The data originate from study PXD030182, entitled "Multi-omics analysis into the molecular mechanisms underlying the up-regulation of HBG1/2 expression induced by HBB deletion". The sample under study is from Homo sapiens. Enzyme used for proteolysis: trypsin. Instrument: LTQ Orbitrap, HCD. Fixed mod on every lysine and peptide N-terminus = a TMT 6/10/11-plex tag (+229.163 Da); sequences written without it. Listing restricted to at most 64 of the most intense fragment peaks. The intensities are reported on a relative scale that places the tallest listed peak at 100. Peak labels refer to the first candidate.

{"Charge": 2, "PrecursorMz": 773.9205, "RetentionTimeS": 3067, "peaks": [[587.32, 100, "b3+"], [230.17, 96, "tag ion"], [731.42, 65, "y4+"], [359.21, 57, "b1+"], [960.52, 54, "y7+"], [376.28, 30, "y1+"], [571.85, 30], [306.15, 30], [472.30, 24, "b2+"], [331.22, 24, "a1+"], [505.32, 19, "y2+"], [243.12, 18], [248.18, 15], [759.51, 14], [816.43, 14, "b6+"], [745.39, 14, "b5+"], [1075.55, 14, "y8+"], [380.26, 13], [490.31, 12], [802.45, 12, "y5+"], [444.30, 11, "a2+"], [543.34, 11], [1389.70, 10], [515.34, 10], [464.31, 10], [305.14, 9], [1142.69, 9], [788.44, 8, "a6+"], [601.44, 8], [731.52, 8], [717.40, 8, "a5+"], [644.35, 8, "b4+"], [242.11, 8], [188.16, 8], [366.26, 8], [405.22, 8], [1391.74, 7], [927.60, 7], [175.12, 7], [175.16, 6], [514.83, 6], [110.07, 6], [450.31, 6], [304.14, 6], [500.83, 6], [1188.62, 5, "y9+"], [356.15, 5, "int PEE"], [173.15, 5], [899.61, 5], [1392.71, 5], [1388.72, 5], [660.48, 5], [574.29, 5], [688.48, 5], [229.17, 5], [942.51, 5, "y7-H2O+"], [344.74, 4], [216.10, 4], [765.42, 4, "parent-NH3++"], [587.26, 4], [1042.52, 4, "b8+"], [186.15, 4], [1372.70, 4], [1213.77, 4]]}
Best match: ELN[+0.9840]GTAPEEK (prob. 99%)
PTMs: deamidation on N3; Backbone bonds with an ion: 8 of 9; Order not shown by the fragments: P7-E8